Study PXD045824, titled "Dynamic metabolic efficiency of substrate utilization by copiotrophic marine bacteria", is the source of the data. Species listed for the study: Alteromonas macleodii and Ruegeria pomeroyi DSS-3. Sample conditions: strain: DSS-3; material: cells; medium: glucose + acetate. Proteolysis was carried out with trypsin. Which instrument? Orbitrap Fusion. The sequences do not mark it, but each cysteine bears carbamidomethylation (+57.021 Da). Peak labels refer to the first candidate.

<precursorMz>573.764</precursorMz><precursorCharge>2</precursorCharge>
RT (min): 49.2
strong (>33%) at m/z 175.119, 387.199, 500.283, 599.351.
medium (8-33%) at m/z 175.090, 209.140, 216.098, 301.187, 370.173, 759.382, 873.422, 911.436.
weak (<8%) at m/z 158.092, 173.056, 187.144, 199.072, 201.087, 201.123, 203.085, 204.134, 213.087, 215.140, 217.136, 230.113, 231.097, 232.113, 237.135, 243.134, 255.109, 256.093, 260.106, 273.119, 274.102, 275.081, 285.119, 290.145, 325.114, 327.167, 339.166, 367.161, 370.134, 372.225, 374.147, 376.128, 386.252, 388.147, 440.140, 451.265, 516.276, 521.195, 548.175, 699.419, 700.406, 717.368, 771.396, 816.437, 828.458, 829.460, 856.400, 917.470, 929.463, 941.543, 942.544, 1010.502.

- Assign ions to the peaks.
    175.12 y1
  290.15 y2
  387.20 y3
  500.28 y4
  599.35 y5
  759.38 y6
  873.42 y7
  173.06 b2
  274.10 b3
  388.15 b4
  548.18 b5
  158.09 y1-NH3
  273.12 y2-NH3
  370.17 y3-NH3
  856.40 y7-NH3
  256.09 b3-H2O
  370.13 b4-H2O
  213.09 int(PD)
  216.10 int(TN)
  232.11 int(CV-CO)
  260.11 int(CV)
  275.08 int(NC)
  374.15 int(NCV)
  376.13 int(TNC)

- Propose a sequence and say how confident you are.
  #1 GDTNCVIPDR 99%

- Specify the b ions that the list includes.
  b2, b3, b4 and b5.

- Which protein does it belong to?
  Isocitrate dehydrogenase [NADP] (icd, Q5LKR6, Ruegeria pomeroyi), residues 371 to 380.

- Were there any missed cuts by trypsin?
  Zero.

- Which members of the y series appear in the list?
  y1, y2, y3, y4, y5, y6 and y7.